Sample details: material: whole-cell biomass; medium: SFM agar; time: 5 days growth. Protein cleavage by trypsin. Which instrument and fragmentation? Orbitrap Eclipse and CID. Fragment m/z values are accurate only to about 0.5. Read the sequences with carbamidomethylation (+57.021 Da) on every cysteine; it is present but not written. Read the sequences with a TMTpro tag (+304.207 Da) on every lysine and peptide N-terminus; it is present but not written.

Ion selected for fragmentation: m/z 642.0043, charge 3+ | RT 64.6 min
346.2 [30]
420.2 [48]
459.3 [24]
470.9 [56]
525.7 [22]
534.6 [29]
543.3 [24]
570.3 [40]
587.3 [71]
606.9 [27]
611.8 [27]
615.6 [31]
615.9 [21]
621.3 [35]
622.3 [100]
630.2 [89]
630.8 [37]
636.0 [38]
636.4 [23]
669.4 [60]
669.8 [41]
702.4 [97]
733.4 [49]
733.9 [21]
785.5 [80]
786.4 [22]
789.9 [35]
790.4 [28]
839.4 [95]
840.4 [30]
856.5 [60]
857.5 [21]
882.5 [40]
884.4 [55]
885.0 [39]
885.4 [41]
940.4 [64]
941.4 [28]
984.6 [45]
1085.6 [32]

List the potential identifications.
FLGYAQTHDQIGNR 99%

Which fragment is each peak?
346.2 (y3), 459.3 (y4), 587.3 (y5), 702.4 (y6), 839.4 (y7), 420.2 (y7²⁺), 940.4 (y8), 470.9 (y8²⁺), 570.3 (y10²⁺), 622.3 (b3), 785.5 (b4), 856.5 (b5), 984.6 (b6), 1085.6 (b7), 543.3 (b7²⁺), 611.8 (b8²⁺), 669.4 (b9²⁺), 733.4 (b10²⁺), 789.9 (b11²⁺), 525.7 (y9-H2O²⁺), 534.6 (y9²⁺ or b7-H2O²⁺), 636.0 (precursor-H2O³⁺), 786.4 (b4 13C), 840.4 (y7 13C), 857.5 (b5 13C), 941.4 (y8 13C)

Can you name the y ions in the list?
y3, y4, y5, y6, y7, y8 and y10.

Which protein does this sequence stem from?
Malto-oligosyltrehalose trehalohydrolase (treZ, A0ABY3WH95), residues 373 to 386; it is shared, with other genes numbering 1.

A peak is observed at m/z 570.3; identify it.
m/z 570.3 represents y10²⁺, namely the last 10 residues (AQTHDQIGNR), charge 2+.

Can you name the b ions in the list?
b3, b4, b5, b6, b7, b8, b9, b10 and b11.